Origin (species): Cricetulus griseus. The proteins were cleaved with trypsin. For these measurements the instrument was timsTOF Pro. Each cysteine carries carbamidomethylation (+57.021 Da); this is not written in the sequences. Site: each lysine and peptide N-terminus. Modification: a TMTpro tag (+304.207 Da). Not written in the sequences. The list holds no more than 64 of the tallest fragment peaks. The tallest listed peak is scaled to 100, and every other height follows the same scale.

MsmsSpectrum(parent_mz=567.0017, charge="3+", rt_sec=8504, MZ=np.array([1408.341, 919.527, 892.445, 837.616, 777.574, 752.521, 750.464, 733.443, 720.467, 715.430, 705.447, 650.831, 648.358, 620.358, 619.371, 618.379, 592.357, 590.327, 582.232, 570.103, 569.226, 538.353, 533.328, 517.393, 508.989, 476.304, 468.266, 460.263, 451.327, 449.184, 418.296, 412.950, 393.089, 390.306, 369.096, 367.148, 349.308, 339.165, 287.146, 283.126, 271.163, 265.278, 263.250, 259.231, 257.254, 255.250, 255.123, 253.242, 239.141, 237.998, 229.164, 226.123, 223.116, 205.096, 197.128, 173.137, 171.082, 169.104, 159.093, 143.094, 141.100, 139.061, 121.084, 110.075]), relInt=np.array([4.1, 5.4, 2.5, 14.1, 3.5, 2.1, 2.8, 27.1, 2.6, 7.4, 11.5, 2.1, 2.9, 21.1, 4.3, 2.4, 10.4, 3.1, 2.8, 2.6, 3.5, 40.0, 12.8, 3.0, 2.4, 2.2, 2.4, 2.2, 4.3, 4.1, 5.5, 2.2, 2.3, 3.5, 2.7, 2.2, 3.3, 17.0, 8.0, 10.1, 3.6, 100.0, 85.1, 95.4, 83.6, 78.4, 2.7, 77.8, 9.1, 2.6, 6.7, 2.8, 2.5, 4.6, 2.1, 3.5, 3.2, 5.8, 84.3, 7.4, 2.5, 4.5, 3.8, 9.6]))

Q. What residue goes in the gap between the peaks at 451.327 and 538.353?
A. The separation is 87.026, consistent with serine (S) at residue mass 87.032.

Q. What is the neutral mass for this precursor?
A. 1697.983 Da, i.e. (m/z − 1.00728) × 3.

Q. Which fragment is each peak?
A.
  451.327 y(1) +K
  538.353 y(2) +S
  418.296 b(1) +I
  533.328 b(2) +D
  620.358 b(3) +S
  733.443 b(4) +L
  919.527 b(5) +W
  715.430 b(4)-H2O
  390.306 a(1)
  592.357 a(3)
  705.447 a(4)
  159.093 imm W

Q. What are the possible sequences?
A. IDSLWEISK
Certainty: 0.99